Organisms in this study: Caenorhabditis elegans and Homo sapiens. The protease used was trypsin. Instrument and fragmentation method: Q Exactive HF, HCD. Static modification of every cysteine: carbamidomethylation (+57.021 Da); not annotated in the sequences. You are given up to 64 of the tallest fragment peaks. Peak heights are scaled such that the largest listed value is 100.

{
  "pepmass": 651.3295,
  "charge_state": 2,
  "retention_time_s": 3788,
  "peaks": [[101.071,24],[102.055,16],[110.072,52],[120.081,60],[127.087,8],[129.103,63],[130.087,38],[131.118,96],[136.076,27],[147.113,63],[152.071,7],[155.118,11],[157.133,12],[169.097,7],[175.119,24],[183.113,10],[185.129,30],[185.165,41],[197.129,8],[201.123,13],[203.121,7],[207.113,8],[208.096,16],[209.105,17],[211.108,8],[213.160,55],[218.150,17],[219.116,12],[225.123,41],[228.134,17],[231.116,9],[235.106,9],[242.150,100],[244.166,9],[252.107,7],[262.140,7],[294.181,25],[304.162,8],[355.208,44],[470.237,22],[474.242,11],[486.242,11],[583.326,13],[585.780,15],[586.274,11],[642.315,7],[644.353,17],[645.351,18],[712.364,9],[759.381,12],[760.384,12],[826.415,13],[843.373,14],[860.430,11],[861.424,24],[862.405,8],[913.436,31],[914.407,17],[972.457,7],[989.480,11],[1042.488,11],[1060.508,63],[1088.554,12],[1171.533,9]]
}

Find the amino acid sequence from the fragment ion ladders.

Taking the precursor at m/z 651.3295 with its charge of 2+, we get a neutral mass of 1300.644 Da.

y ladder as read from the C-terminus, with water plus a proton (19.018) as the base:
y1 147.113: +128.095 = K
y2 218.150: +71.037 = A
y3 355.208: +137.058 = H
y4 470.237: +115.029 = D
y5 583.326: +113.089 = L/I
y6 712.364: +129.038 = E
y7 826.415: +114.051 = N
y8 913.436: +87.021 = S
y9 1060.508: +147.072 = F
The gap from the last y ion to the whole peptide (MH+) is 241.14, which corresponds to a gap consistent with L/I + Q

Combined: [241.14 Da]FSNELDHAK. These steps give only the mass of each gap. I and L are not distinguished.

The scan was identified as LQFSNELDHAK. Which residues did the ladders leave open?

241.14 Da is LQ, whose residues add up to 241.143.
Its calculated mass is 1300.641 Da, and the precursor gives 1300.644.

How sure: 0.99
Labelled peaks: 101.071 = Imm-Q, 102.055 = Imm-E, 110.072 = Imm-H, 120.081 = Imm-F, 129.103 = y1-H2O, 130.087 = y1-NH3, 147.113 = y1, 201.123 = y2-NH3, 207.113 = internal-FS-CO, 209.105 = internal-HA, 218.150 = y2, 225.123 = b2-NH3, 235.106 = internal-FS, 242.150 = b2, 355.208 = y3, 470.237 = y4, 583.326 = y5, 585.780 = y10-H2O^2+, 586.274 = y10-NH3^2+, 712.364 = y6, 826.415 = y7, 913.436 = y8, 1042.488 = y9-H2O, 1060.508 = y9, 1171.533 = y10-NH3